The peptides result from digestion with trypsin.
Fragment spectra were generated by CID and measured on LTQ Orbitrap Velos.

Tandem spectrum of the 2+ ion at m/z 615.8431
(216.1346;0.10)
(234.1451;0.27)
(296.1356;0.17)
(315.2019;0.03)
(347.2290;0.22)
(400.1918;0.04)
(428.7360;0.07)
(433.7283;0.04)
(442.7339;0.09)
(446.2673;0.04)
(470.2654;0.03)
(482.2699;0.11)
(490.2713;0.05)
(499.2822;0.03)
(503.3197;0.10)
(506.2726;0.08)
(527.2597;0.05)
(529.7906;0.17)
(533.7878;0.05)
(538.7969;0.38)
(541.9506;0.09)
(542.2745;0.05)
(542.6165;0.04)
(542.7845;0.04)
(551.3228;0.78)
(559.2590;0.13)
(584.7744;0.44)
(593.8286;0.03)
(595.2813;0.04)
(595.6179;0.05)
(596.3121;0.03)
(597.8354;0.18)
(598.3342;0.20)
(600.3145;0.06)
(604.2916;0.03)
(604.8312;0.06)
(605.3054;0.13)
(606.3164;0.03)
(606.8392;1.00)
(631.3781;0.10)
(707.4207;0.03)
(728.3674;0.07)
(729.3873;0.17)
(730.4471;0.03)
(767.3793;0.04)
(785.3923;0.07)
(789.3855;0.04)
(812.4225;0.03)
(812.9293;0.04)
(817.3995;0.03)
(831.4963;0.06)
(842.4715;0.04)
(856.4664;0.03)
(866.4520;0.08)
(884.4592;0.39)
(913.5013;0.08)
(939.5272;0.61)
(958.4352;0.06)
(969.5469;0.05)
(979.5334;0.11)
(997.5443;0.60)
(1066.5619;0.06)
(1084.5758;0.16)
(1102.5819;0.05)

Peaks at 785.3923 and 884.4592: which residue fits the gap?
Here the gap is 99.0669, a match for valine (V) with its residue mass of 99.0684.

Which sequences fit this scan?
- EGGRTVGAGVISK (confidence 0.99)

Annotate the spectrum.
216.1346 y2-H2O | 234.1451 y2 | 347.2290 y3 | 400.1918 b4 | 433.7283 b10-H2O^2 | 442.7339 b10^2 | 490.2713 b11-H2O^2 | 503.3197 y5 | 533.7878 b12-H2O^2 | 551.3228 y12^2 | 600.3145 b6 | 606.8392 precursor-H2O^2 | 631.3781 y7 | 728.3674 b8 | 730.4471 y8 | 767.3793 b9-H2O | 785.3923 b9 | 831.4963 y9 | 856.4664 a10 | 866.4520 b10-H2O | 884.4592 b10 | 969.5469 a11 | 979.5334 b11-H2O | 997.5443 b11 | 1066.5619 b12-H2O | 1084.5758 b12

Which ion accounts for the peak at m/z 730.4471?
What appears at m/z 730.4471 is y8, namely the last 8 residues (VGAGVISK), charge 1+.

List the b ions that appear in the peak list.
b4, b6, b8, b9, b10, b11 and b12.

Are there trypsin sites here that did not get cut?
The sequence shows 1: after R4.